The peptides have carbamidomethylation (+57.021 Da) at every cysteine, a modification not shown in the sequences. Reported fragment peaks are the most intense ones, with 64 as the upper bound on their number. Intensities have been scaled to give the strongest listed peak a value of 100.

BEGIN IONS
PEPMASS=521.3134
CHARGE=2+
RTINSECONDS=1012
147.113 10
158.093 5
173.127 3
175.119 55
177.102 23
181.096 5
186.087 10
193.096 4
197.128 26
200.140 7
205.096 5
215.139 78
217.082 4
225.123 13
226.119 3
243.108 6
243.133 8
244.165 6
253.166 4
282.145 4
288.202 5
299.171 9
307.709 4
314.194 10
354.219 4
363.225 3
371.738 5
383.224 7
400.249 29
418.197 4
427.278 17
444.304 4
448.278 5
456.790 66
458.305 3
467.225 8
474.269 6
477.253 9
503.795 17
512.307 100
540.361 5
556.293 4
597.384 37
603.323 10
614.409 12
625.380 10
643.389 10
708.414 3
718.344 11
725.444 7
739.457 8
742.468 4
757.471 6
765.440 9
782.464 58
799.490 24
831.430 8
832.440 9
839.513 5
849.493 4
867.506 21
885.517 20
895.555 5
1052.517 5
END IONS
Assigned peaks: y1 +R (175.119), y3 +IR (444.304), y5 +GI (614.409), y5²⁺ (307.709), y6 +Q (742.468), y6²⁺ (371.738), y7 +G (799.490), y7²⁺ (400.249), y8²⁺ +I (456.790), b2 +EI (243.133), b8 (867.506), y1-NH3 (158.093), y2-NH3 (314.194), y3-NH3 (427.278), y4-NH3 (540.361), y5-NH3 (597.384), y6-NH3 (725.444), y6-NH3²⁺ (363.225), y7-NH3 (782.464), y8-NH3 (895.555), y8-NH3²⁺ (448.278), b2-H2O (225.123), b3-H2O (282.145), b5-H2O (467.225), b8-H2O (849.493), a2 (215.139), a8 (839.513), prec-H2O²⁺ (512.307), int. GQ (186.087), int. GQG (243.108), int. IGQ (299.171)
Shortlist:
#1 EIGQGIIRR (99%)
Modifications: none
Calculated monoisotopic mass: 1040.6091 Da
Precursor error: +3.0 ppm
Matched intensity: 70%
Cleavages seen: 6 of 8
Order not shown by the fragments: G5-I6, I7-R8

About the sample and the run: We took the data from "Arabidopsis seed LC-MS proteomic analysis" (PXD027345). Sample source (organism): Arabidopsis thaliana. Sample details: strain: Columbia-0; material: germinating seeds; genotype: wild type; extract: total protein, chloroform/methanol precipitation, tryptic digest. enzyme=trypsin. The instrument in this experiment was Q Exactive HF; ions were fragmented by HCD.